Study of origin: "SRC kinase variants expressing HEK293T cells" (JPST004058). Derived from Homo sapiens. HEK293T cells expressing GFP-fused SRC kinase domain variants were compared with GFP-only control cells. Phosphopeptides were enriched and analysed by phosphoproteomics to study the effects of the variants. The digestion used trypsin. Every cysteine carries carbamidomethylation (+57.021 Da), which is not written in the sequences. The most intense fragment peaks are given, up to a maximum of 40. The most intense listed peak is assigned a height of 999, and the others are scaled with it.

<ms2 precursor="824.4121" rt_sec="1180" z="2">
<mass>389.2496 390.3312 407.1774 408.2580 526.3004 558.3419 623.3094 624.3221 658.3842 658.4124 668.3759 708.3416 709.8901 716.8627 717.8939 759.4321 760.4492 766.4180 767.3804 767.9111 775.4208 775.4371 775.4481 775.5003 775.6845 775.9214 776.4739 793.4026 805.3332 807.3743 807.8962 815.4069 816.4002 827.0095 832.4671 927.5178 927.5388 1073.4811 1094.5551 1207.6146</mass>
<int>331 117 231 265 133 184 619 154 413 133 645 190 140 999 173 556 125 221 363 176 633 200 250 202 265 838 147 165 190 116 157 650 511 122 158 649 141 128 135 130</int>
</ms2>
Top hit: NTPQLS(+79.97)PATTPANKK
Estimated confidence: 99%
Other contenders: nothing close
Precursor mass error: +4.1 ppm | Share of listed intensity explained: 47% | Backbone bonds with an ion: 7 of 14 | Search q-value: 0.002 | Protein match: GTPase-activating protein and VPS9 domain-containing protein 1 (GAPVD1, Q14C86) | Taxon: Homo sapiens | Measured neutral mass: 1646.810 Da | Specificity: one end was not made by the enzyme | Order taken from the database: P3-Q4, L5-S6, P7-A8, T10-A12, N13-K15
Matched peaks: y13^2+ = 716.8627, precursor-H2O^2+ = 815.4069, y9 = 927.5178, precursor-H3PO4^2+ = 775.4208, b6-H3PO4 = 623.3094, y7 = 759.4321, y6 = 658.3842, y14^2+ = 767.3804, y3 = 389.2496, y13-NH3^2+ = 708.3416, y11 = 1207.6146, b10-H2O = 1073.4811